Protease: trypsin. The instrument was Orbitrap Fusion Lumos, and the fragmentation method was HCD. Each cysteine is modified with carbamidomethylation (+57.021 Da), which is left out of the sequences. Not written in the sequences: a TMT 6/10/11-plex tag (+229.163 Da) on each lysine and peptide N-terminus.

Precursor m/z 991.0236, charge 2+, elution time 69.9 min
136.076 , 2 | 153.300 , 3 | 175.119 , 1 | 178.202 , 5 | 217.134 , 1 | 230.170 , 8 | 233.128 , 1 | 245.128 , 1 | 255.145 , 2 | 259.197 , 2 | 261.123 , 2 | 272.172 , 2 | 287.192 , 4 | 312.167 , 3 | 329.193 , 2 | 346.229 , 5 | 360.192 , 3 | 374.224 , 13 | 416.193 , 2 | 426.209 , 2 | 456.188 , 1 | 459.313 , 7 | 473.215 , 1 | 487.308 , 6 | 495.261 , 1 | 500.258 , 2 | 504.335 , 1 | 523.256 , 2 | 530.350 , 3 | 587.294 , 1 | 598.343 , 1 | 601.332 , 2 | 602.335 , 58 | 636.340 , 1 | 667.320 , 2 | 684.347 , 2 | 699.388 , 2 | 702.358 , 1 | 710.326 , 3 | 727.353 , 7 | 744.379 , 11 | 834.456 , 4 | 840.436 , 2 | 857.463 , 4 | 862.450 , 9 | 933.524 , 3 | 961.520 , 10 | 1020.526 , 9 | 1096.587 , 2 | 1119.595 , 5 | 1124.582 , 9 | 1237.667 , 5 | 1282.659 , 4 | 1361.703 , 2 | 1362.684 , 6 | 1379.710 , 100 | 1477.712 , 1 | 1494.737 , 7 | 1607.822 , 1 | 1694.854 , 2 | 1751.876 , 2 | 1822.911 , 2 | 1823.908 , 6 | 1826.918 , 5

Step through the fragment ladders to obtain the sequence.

Given a precursor m/z of 991.0236 and a charge of 2+, the neutral mass equals 1980.033 Da.

Beginning at water plus a proton (19.018), read the y ions from the C-terminus:
y1 175.119: +156.101 = R
y2 272.172: +97.053 = P
y3 329.193: +57.021 = G
y5 500.258: +171.065 = possibly G + N
y7 744.379: +244.121 = possibly F + P, or L/I + M
y8 857.463: +113.084 = L/I
y9 1020.526: +163.063 = Y
y10 1119.595: +99.069 = V
y11 1282.659: +163.064 = Y
y12 1379.710: +97.051 = P
y13 1494.737: +115.027 = D
y14 1607.822: +113.085 = L/I
y15 1694.854: +87.032 = S
Final y -> MH+: 286.19 = G with the terminal +229.16

We read the b series from the N-terminus, starting from a proton (1.007):
b1 287.192: +286.185 = G with the terminal +229.16
b2 374.224: +87.032 = S
b3 487.308: +113.084 = L/I
b4 602.335: +115.027 = D
b5 699.388: +97.053 = P
b6 862.450: +163.062 = Y
b7 961.520: +99.070 = V
b8 1124.582: +163.062 = Y
b9 1237.667: +113.085 = L/I

That gives GSLDPYVYL[244.121 Da][171.065 Da]GPR; these steps do not settle the rest. Read L as L or I.

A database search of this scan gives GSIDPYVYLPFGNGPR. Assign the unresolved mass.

PF accounts for the 244.121 gap (calc. 244.121).
GN accounts for the 171.065 gap (calc. 171.064).
Calculated mass 1980.031 Da; observed 1980.033 Da.

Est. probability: 0.99
What each peak is: 136.076 [imm(Y)]; 175.119 [y1]; 217.134 [internal-PF-CO]; 230.170 [intact tag]; 233.128 [internal-PY-CO]; 245.128 [internal-PF]; 255.145 [y2-NH3]; 259.197 [a1]; 261.123 [internal-PY]; 272.172 [y2]; 287.192 [b1]; 312.167 [y3-NH3]; 329.193 [y3]; 346.229 [a2]; 360.192 [internal-PYV]; 374.224 [b2]; 416.193 [internal-PFGN]; 426.209 [y4-NH3]; 459.313 [a3]; 473.215 [internal-PFGNG]; 487.308 [b3]; 500.258 [y5]; 523.256 [internal-PYVY]; 602.335 [b4]; 636.340 [internal-PYVYL]; 699.388 [b5]; 727.353 [y7-NH3]; 744.379 [y7]; 834.456 [a6]; 840.436 [y8-NH3]; 857.463 [y8]; 862.450 [b6]; 933.524 [a7]; 961.520 [b7]; 1020.526 [y9]; 1096.587 [a8]; 1119.595 [y10]; 1124.582 [b8]; 1237.667 [b9]; 1282.659 [y11]; 1362.684 [y12-NH3]; 1379.710 [y12]; 1477.712 [y13-NH3]; 1494.737 [y13]; 1607.822 [y14]; 1694.854 [y15]